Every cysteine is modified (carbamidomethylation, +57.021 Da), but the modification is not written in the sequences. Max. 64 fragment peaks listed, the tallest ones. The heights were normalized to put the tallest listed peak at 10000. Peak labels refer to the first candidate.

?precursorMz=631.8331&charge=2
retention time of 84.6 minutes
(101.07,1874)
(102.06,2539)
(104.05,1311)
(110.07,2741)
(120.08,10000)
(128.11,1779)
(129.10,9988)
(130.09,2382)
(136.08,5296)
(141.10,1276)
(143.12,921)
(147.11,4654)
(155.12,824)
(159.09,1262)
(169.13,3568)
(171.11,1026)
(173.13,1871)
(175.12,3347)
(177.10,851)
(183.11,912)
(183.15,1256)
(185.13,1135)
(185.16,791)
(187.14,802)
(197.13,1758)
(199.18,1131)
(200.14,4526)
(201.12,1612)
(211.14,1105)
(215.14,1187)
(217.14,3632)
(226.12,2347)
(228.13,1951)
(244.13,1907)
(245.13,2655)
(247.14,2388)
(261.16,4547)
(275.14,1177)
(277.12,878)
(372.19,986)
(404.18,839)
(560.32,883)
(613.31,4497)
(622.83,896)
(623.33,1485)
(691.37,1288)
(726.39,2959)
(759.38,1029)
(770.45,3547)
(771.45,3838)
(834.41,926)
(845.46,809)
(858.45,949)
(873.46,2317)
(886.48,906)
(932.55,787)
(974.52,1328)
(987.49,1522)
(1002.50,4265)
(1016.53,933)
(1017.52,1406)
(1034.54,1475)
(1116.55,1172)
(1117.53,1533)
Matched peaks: 147.11 y1 +K | 261.16 y2 +N | 613.31 b5 | 726.39 b6 +L | 873.46 b7 +F | 1002.50 b8 +E | 1116.55 b9 +N | 129.10 y1-H2O | 130.09 y1-NH3 | 244.13 y2-NH3 | 372.19 y3-H2O | 845.46 a7 | 622.83 prec-H2O++ | 102.06 Imm-E | 120.08 Imm-F
Leading candidate: [Delta:H(2)C(2)]-RAPFDLFENK
Certainty: 50%
Other candidates: other - 50%

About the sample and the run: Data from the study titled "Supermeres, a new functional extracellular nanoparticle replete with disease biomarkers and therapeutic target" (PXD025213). The sample comes from Homo sapiens. Digested with trypsin. Acquisition: HCD on Q Exactive Plus.